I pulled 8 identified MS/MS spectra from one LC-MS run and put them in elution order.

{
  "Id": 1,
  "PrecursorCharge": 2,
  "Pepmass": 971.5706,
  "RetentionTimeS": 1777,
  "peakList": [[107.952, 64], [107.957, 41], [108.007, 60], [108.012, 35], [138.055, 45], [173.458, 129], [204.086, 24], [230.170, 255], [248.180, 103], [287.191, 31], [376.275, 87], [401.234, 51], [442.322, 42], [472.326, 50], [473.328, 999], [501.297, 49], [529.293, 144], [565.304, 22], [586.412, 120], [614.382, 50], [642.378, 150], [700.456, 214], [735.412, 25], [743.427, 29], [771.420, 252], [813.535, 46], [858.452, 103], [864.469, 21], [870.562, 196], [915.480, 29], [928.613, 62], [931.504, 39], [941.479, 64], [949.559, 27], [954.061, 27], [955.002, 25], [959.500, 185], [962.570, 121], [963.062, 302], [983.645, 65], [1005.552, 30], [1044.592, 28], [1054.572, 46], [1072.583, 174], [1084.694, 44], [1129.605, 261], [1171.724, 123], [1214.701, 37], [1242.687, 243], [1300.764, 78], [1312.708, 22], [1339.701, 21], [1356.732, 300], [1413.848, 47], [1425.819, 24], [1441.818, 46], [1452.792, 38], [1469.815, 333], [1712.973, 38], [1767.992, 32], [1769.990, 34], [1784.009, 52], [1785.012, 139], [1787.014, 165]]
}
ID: (tmt)-GNQLESTLGINLPK(tmt) 0.99
Monoisotopic mass: 1941.1301 Da | Error: -1.8 ppm | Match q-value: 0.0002 | From protein: Leucine-rich repeat-containing protein 23 (LRRC23, Q53EV4) | Organism: Homo sapiens | Neutral mass: 1941.127 Da
Assignments: 473.33 [y2]; 1469.82 [b12]; 963.06 [p-17^2]; 1356.73 [b11]; 1129.61 [b9]; 230.17 [tag ion]; 771.42 [b5]; 1242.69 [b10]; 700.46 [y4]; 870.56 [y6]; 959.50 [b7]; 1072.58 [b8]; 642.38 [b4]; 529.29 [b3]; 1171.72 [y9]; 962.57 [p-18^2]; 586.41 [y3]; 858.45 [b6]; 376.28 [y1]; 1300.76 [y10]; 983.65 [y7]; 401.23 [b2]; 614.38 [a4]; 501.30 [a3]; 1413.85 [y11]; 813.54 [y5]; 1441.82 [a12]; 1054.57 [b8-18]; 1084.69 [y8]; 931.50 [a7]; 1452.79 [b12-17]; 1214.70 [a10]; 287.19 [b1]; 743.43 [a5]; 1044.59 [a8]; 1339.70 [b11-17]

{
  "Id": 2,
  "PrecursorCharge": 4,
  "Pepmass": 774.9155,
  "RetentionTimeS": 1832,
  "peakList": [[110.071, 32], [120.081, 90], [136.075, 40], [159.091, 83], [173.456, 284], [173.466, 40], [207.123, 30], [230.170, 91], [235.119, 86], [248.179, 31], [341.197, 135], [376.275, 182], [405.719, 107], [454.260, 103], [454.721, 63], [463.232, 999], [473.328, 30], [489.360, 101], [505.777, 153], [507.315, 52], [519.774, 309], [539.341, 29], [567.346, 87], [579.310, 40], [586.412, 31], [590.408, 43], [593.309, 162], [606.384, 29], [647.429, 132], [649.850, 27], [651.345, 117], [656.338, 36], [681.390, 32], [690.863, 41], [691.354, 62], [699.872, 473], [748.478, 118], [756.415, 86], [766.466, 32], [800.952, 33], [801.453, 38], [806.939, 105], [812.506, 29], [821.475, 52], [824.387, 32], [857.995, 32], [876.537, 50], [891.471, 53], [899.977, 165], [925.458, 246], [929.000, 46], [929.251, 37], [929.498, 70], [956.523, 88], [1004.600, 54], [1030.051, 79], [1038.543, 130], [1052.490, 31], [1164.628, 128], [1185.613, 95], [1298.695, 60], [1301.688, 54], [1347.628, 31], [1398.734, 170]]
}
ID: (tmt)-SHLNEDIFLWTLPHC(cam)QQTGTLK(tmt) 0.99
Monoisotopic mass: 3095.6268 Da | Error: +2.0 ppm | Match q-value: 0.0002 | From protein: Testis-expressed protein 26 (TEX26, Q8N6G2) | Organism: Homo sapiens | Neutral mass: 3095.633 Da
Assignments: 463.23 [b6^2]; 699.87 [y10^2]; 519.77 [b7^2]; 925.46 [b6]; 376.28 [y1]; 1398.73 [y10]; 899.98 [y13^2]; 593.31 [b8^2]; 341.20 [b4^2]; 647.43 [y4]; 1038.54 [b7]; 1164.63 [y8]; 748.48 [y5]; 651.35 [y9^2]; 405.72 [b5^2]; 806.94 [y12^2]; 454.26 [b2]; 489.36 [y2]; 1185.61 [b8]; 230.17 [tag ion]; 120.08 [imm. F]; 956.52 [y14^2]; 567.35 [b3]; 235.12 [int. PH]; 756.42 [y11^2]; 159.09 [imm. W]; 1030.05 [y15^2]; 454.72 [b6-17^2]; 691.35 [y10-17^2]; 1298.70 [b9]; 1004.60 [y7]; 1301.69 [y9]; 891.47 [y13-17^2]; 876.54 [y6]; 590.41 [y3]; 690.86 [y10-18^2]; 681.39 [b4]; 110.07 [imm. H]; 207.12 [int. PH-28]; 649.85 [b9^2]

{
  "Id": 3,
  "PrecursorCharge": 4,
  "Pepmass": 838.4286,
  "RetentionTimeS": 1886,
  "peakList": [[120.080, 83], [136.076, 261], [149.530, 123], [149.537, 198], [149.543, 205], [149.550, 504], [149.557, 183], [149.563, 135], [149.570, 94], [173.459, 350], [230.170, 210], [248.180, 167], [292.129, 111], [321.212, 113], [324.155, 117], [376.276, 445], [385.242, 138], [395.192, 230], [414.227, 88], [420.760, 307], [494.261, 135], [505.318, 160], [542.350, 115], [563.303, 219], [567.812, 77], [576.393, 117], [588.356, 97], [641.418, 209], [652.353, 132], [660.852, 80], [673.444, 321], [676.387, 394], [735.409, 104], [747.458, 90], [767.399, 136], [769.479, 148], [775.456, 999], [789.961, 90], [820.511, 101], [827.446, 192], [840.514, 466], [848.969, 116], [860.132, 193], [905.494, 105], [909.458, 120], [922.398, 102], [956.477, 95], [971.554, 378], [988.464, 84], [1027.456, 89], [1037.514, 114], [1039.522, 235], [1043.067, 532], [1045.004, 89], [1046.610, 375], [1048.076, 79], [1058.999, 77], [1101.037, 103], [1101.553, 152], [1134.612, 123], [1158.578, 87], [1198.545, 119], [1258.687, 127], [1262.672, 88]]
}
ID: (tmt)-LQAVQAMYQISQEEHSQLQEQM(ox)EK(tmt) 0.99
Monoisotopic mass: 3349.6688 Da | Error: +4.9 ppm | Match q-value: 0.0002 | From protein: Coiled-coil domain-containing protein 136 (CCDC136, Q96JN2) | Organism: Homo sapiens | Neutral mass: 3349.685 Da
Assignments: 840.51 [b6]; 376.28 [y1]; 971.55 [b7]; 136.08 [imm. Y]; 230.17 [tag ion]; 641.42 [b4]; 505.32 [y2]; 769.48 [b5]; 652.35 [y3]; 1134.61 [b8]; 909.46 [y5]; 542.35 [b3]; 1037.51 [y6]; 1101.04 [b17^2]; 588.36 [y3-64]; 1045.00 [y15^2]; 1262.67 [b9]; 988.46 [y14^2]
Apparently also in the isolation window: (tmt)-AFDLVPPEAVPEQK(tmt)DPDPEFPTVK(tmt) [z=4] - 563.30 [b3]; 576.39 [y3]; 673.44 [y4]; 676.39 [b4]; 775.46 [b5]; 820.51 [y5]; 1046.61 [y7]; 1258.69 [y9]

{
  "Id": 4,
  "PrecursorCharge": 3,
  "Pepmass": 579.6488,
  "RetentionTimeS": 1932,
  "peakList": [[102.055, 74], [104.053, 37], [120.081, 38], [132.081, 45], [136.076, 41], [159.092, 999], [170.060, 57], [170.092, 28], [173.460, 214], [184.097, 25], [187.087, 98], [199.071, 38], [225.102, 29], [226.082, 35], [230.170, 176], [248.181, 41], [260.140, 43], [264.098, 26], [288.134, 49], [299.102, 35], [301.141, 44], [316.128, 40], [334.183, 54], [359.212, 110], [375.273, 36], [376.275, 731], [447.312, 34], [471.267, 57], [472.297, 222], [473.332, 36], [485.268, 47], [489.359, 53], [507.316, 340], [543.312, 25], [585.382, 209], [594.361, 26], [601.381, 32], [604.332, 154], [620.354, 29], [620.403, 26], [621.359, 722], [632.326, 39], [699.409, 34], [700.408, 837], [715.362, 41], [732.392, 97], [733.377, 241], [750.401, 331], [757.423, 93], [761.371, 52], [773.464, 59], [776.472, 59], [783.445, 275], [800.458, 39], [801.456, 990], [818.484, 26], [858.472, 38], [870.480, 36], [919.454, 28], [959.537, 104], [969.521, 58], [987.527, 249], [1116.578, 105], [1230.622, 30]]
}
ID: (tmt)-EILDTWENMK(tmt) 0.99
Monoisotopic mass: 1735.9221 Da | Error: +1.4 ppm | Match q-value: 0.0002 | From protein: Dynein axonemal heavy chain 10 (DNAH10, Q8IVF4) | Organism: Homo sapiens | Neutral mass: 1735.925 Da
Assignments: 159.09 [imm. W]; 801.46 [b5]; 700.41 [b4]; 376.28 [y1]; 621.36 [y3]; 507.32 [y2]; 750.40 [y4]; 783.45 [b5-18]; 987.53 [b6]; 733.38 [y4-17]; 472.30 [b2]; 585.38 [b3]; 230.17 [tag ion]; 604.33 [y3-17]; 359.21 [b1]; 1116.58 [b7]; 959.54 [a6]; 732.39 [y4-18]; 102.06 [imm. E]; 773.46 [a5]; 969.52 [b6-18]; 288.13 [int. TW]; 260.14 [int. TW-28]; 316.13 [int. WE]; 104.05 [imm. M]; 1230.62 [b8]; 919.45 [y5-17]

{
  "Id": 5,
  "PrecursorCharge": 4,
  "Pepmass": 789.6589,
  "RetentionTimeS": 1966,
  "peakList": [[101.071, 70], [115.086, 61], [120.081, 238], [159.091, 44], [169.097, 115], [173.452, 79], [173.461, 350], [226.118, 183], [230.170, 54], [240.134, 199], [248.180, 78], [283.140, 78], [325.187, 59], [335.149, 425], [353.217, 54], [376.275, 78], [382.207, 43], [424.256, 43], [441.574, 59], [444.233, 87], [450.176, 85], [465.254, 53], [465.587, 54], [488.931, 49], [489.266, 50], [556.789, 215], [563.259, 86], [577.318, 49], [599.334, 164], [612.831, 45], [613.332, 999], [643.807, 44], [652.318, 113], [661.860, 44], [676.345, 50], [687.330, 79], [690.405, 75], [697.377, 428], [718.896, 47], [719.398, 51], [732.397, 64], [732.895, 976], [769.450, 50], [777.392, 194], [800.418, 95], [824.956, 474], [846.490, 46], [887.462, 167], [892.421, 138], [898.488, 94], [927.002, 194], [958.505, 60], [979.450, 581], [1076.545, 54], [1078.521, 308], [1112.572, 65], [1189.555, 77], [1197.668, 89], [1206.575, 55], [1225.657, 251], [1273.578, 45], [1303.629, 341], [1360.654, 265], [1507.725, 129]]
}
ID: (tmt)-RMPGTDAPGIPAALAFGPQVSDTLLDC(cam)R 0.99
Monoisotopic mass: 3154.6106 Da | Error: -1.3 ppm | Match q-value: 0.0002 | From protein: Dynactin subunit 1 (DCTN1, Q14203) | Organism: Homo sapiens | Neutral mass: 3154.606 Da
Assignments: 613.33 [b10^2]; 732.90 [b13^2]; 979.45 [y8]; 824.96 [b15^2]; 697.38 [b12^2]; 335.15 [y2]; 1303.63 [y11]; 1078.52 [y9]; 1360.65 [y12]; 1225.66 [b10]; 120.08 [imm. F]; 556.79 [b9^2]; 240.13 [int. PAA]; 927.00 [b17^2]; 777.39 [y6]; 226.12 [int. PQ]; 887.46 [b6]; 892.42 [y7]; 1507.73 [y13]; 169.10 [int. AP]; 652.32 [y11^2]; 898.49 [b16^2]; 1197.67 [a10]; 444.23 [b6^2]; 563.26 [y4]; 450.18 [y3]; 283.14 [int. GPQ]; 1189.56 [y10-17]; 101.07 [imm. Q]; 1112.57 [b9]; 958.51 [b7]; 325.19 [int. PQV]; 1206.58 [y10]; 230.17 [tag ion]; 353.22 [int. IPAA]; 676.35 [y5]; 661.86 [b11^2]; 643.81 [y11-17^2]; 424.26 [int. PAALA]; 382.21 [int. GPQV]

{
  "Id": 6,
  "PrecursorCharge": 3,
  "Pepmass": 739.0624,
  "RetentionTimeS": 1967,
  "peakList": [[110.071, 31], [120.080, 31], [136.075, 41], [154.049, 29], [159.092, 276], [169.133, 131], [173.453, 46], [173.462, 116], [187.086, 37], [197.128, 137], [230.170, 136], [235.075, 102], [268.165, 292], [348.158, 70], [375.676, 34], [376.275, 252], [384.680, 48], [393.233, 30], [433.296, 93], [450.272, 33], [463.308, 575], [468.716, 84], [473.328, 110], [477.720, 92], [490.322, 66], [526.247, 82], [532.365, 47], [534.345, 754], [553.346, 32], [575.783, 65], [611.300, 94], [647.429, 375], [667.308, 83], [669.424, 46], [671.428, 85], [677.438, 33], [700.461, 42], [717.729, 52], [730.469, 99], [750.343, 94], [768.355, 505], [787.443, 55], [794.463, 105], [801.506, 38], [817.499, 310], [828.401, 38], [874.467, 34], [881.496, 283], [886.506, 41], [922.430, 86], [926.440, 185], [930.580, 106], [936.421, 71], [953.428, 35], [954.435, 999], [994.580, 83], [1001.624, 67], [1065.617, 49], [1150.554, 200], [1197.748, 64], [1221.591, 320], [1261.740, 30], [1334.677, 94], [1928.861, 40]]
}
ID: (tmt)-YC(cam)NTWPVAISM(ox)LASK(tmt) 0.99
Monoisotopic mass: 2214.1583 Da | Error: +3.2 ppm | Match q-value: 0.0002 | From protein: Sorbitol dehydrogenase (SORD, Q00796) | Organism: Homo sapiens | Neutral mass: 2214.165 Da
Assignments: 954.44 [b5]; 534.35 [y3]; 463.31 [y2]; 768.36 [b4]; 647.43 [y4]; 1221.59 [b8]; 817.50 [y6-64]; 268.17 [int. PVA]; 881.50 [y6]; 159.09 [imm. W]; 376.28 [y1]; 1150.55 [b7]; 926.44 [a5]; 197.13 [int. PV]; 230.17 [tag ion]; 169.13 [int. PV-28]; 930.58 [y7-64]; 794.46 [y5]; 235.08 [int. SM(ox)]; 730.47 [y5-64]; 750.34 [b4-18]; 1334.68 [b9]; 994.58 [y7]; 667.31 [b3]; 936.42 [b5-18]; 348.16 [int. ISM(ox)]; 1001.62 [y8-64]; 1197.75 [y10-64]; 717.73 [p-64^3]; 1065.62 [y8]; 136.08 [imm. Y]; 393.23 [b1]; 1261.74 [y10]

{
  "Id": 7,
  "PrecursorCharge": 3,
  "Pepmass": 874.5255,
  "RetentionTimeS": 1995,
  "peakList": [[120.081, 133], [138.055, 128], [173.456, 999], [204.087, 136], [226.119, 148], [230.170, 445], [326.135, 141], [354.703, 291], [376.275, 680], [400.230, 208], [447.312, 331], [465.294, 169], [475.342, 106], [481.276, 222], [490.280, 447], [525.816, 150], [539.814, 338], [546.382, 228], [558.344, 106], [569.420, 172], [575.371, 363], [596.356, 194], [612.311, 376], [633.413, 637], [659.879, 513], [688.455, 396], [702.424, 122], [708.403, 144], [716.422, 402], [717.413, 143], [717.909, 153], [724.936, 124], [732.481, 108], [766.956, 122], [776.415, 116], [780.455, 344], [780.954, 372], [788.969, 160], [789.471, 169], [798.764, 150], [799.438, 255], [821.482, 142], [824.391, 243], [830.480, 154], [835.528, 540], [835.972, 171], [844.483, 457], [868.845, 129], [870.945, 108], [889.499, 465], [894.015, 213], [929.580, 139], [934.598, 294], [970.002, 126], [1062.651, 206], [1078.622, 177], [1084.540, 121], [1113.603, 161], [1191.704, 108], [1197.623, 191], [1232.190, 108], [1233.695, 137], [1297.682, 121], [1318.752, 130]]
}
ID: (tmt)-IK(tmt)NDFQNLQQVFLQAK(tmt) 0.90
Monoisotopic mass: 2620.5309 Da | Error: +9.0 ppm | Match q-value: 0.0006 | From protein: Collectin-12 (COLEC12, Q5KU26) | Organism: Homo sapiens | Neutral mass: 2620.555 Da
Assignments: 376.28 [y1]; 835.53 [y5]; 659.88 [b7^2]; 844.48 [b10^2]; 230.17 [tag ion]; 716.42 [b8^2]; 688.46 [y4]; 780.95 [b9^2 13C]; 575.37 [y3]; 780.46 [b9^2]; 447.31 [y2]; 934.60 [y6]; 894.02 [b11^2]; 1062.65 [y7]; 835.97 [b10-17^2]; 465.29 [b4^2]; 929.58 [b4]; 120.08 [imm. F]; 1318.75 [b7]; 868.85 [p-17^3]; 558.34 [y3-17]
Apparently also in the isolation window: (tmt)-NLHNITGVLMTDSDFVSAVK(tmt) [z=3] - 475.34 [y2]; 546.38 [y3]; 633.41 [y4]; 708.40 [b4]; 732.48 [y5]; 821.48 [b5]; 1078.62 [b8]; 1191.70 [b9]; 1297.68 [y10]

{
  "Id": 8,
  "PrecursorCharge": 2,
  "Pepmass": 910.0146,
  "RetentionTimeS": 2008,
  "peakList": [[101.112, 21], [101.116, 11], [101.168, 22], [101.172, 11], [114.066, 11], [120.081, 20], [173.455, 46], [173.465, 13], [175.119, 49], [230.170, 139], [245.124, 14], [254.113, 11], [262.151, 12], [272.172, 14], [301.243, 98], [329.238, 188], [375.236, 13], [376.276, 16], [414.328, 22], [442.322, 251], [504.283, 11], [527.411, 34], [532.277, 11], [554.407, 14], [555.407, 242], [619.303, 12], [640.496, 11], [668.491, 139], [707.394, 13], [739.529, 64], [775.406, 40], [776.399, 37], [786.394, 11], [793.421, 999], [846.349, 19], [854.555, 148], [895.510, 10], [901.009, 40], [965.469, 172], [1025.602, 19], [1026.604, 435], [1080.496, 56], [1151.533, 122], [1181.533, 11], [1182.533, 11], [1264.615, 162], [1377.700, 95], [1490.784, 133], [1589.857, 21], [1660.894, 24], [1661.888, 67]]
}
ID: (tmt)-VLILADGDPSSFLSR 0.99
Monoisotopic mass: 1818.0090 Da | Error: +3.1 ppm | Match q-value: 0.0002 | From protein: Spermatogenesis-associated protein 20 (SPATA20, Q8TB22) | Organism: Homo sapiens | Neutral mass: 1818.015 Da
Assignments: 793.42 [y7]; 1026.60 [b8]; 442.32 [b2]; 555.41 [b3]; 329.24 [b1]; 965.47 [y9]; 1264.62 [y12]; 854.56 [b6]; 668.49 [b4]; 230.17 [tag ion]; 1490.78 [y14]; 1151.53 [y11]; 301.24 [a1]; 1377.70 [y13]; 739.53 [b5]; 1080.50 [y10]; 175.12 [y1]; 901.01 [p-18^2]; 775.41 [y7-18]; 776.40 [y7-17]; 527.41 [a3]; 414.33 [a2]; 120.08 [imm. F]; 245.12 [y2-17]; 375.24 [y3]; 262.15 [y2]; 532.28 [int. PSSFL]; 640.50 [a4]

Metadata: organism=Homo sapiens. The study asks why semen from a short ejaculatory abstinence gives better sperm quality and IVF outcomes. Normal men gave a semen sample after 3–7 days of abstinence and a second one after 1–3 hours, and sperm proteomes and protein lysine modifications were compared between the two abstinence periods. Conditions of this sample: material: sperm from semen; clinical group: normal. The protein sample was treated with trypsin for digestion. Instrument: Orbitrap Fusion; fragmentation: HCD.